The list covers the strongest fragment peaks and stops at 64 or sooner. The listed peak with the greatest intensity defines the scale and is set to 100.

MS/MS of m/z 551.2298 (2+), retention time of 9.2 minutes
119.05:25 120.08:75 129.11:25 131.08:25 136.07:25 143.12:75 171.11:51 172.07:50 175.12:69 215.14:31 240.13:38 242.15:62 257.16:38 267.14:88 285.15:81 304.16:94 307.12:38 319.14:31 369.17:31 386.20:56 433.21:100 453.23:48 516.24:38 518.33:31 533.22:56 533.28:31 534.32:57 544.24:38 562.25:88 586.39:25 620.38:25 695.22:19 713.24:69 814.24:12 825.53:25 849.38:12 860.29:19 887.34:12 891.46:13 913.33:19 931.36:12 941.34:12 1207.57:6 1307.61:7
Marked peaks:
175.12: y1
304.16: y2
433.21: y3
562.25: y4
713.24: y5
860.29: y6
931.36: y7
171.11: b2
242.15: b3
544.24: y4-H2O
695.22: y5-H2O
913.33: y7-H2O
143.12: a2
120.08: immonium F
Proposed sequence: GLAFC[Trioxidation]EEER
How sure: good
Theoretical neutral mass: 1100.4444 Da
Error: +0.6 ppm
Backbone bonds with an ion: 7 of 8
Neutral mass: 1100.445 Da
Order not fixed by the main ion series: G1-L2

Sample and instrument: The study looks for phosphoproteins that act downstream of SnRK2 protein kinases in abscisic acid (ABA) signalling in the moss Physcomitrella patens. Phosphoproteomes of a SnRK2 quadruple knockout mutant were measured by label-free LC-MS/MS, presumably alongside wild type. Sample details: organism: Physcomitrella patens. For digestion, trypsin was used. The mass spectrometer used for acquisition was TripleTOF 5600.